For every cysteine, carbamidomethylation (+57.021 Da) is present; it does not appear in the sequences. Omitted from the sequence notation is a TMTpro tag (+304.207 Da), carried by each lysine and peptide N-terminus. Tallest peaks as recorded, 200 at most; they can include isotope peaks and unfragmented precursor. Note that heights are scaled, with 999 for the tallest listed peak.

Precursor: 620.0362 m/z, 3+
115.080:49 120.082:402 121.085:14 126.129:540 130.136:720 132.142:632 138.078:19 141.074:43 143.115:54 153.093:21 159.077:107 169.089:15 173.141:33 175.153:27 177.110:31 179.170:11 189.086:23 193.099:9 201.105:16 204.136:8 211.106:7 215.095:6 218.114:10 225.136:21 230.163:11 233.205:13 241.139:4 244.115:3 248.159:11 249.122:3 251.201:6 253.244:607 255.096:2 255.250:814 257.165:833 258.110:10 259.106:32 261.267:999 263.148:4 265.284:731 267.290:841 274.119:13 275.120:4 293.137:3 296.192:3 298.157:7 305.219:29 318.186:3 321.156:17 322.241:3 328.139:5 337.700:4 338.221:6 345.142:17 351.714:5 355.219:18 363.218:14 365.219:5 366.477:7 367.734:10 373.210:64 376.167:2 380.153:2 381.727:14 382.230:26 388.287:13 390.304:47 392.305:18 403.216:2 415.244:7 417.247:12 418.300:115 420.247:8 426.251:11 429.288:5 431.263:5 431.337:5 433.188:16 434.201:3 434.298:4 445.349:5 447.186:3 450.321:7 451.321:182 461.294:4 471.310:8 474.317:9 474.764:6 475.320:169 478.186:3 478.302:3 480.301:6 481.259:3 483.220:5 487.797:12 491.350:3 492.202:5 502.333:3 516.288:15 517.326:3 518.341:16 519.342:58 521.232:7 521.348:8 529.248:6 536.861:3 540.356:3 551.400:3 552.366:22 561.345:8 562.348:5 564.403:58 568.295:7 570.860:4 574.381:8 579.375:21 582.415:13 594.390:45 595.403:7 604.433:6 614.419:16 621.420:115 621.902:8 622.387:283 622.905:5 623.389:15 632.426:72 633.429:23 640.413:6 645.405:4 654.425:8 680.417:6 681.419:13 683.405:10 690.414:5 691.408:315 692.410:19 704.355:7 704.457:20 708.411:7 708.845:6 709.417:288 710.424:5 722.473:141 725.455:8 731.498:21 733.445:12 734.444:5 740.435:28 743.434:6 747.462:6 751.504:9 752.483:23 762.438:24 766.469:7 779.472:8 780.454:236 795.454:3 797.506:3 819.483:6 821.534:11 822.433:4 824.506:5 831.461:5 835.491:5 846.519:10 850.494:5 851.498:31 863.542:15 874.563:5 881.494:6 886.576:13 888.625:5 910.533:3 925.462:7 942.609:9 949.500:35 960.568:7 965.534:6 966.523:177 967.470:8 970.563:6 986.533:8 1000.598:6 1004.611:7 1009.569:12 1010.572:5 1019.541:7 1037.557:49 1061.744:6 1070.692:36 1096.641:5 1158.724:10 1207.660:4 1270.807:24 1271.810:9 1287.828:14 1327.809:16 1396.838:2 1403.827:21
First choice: IGFSAADAVTGLK (prob. 99%)
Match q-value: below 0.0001 | From protein: Acetyl-coenzyme A transporter 1 (Slc33a1, G3H231) | Species: Cricetulus griseus | Neutral mass: 1857.087 Da
Fragment annotation: 130.136 reporter ion; 132.142 reporter ion; 126.129 reporter ion; 120.082 immonium F; 691.408 b4-18; 709.417 b4; 622.387 b3; 780.454 b5; 451.321 y1; 966.523 b7; 475.320 b2; 722.473 y4; 418.300 b1; 564.403 y2; 1037.557 b8; 390.304 a1; 594.390 a3; 851.498 b6; 762.438 b5-18; 704.457 y4-18; 692.410 b4-18+i; 345.142 int. SAAD; 623.389 b3+i; 121.085 immonium F+i; 1009.569 a8; 821.534 y5; 258.110 int. AAD; 1019.541 b8-18; 1010.572 a8+i; 874.563 y6-18; 710.424 b4+i; 434.298 y1-17

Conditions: Derived from Cricetulus griseus. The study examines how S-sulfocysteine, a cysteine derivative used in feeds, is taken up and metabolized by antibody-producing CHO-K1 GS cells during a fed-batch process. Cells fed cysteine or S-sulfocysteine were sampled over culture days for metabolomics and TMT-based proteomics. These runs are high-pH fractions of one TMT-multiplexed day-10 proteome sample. Sample details: run type: fraction series; strain: CHO-K1 GS; material: cells; extract: tryptic peptides, high pH reversed-phase fraction; fraction: fraction 4. Proteolytic enzyme: trypsin. Spectra from timsTOF Pro.